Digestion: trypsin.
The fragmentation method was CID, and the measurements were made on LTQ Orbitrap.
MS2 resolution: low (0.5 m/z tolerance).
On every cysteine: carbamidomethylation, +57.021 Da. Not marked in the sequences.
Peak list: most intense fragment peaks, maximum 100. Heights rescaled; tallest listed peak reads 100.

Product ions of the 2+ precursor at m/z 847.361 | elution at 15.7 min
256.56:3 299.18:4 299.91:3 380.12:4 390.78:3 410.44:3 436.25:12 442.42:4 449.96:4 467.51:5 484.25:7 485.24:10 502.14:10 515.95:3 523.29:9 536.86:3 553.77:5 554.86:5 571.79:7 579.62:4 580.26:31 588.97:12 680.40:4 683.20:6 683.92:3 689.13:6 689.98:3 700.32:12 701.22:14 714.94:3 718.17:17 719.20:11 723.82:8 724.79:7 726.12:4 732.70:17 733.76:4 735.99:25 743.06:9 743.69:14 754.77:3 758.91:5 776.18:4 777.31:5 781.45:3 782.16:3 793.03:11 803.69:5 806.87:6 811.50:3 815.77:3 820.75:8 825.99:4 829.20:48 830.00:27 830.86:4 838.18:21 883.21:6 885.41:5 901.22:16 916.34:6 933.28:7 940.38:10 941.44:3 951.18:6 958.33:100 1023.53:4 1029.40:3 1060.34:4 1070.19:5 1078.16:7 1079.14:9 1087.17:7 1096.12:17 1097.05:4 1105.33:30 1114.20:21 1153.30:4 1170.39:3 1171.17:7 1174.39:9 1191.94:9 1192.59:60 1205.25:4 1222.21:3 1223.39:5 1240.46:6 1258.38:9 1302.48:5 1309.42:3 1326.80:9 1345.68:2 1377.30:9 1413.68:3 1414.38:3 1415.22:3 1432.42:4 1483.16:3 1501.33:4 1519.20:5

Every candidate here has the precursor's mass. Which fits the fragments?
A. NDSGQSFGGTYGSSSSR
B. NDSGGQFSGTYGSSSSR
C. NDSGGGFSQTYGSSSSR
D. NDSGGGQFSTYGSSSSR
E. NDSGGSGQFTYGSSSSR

NDSGQSFGGTYGSSSSR, choice A.

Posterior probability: 0.99
Assignments:
b3-NH3: 299.91
y4: 436.25
b5-NH3: 485.24
b5: 502.14
y5: 523.29
y6: 580.26
b6: 588.97
b7-H2O: 718.17
y7-NH3: 726.12
y15++: 732.70
b7: 735.99
y7: 743.06
b8-NH3: 776.18
b8: 793.03
parent-H2O++: 838.18
y9-H2O: 883.21
y9: 901.22
b10-H2O: 933.28
y10-H2O: 940.38
y10-H2O iso1: 941.44
b10: 951.18
y10: 958.33
b11-H2O: 1096.12
b11-H2O iso1: 1097.05
y11: 1105.33
b11: 1114.20
b12-H2O: 1153.30
y12-H2O: 1174.39
y12: 1192.59
b13-H2O: 1240.46
b13: 1258.38
y13-H2O: 1302.48
y14: 1377.30
b15-H2O: 1414.38
b15-H2O iso1: 1415.22
b15: 1432.42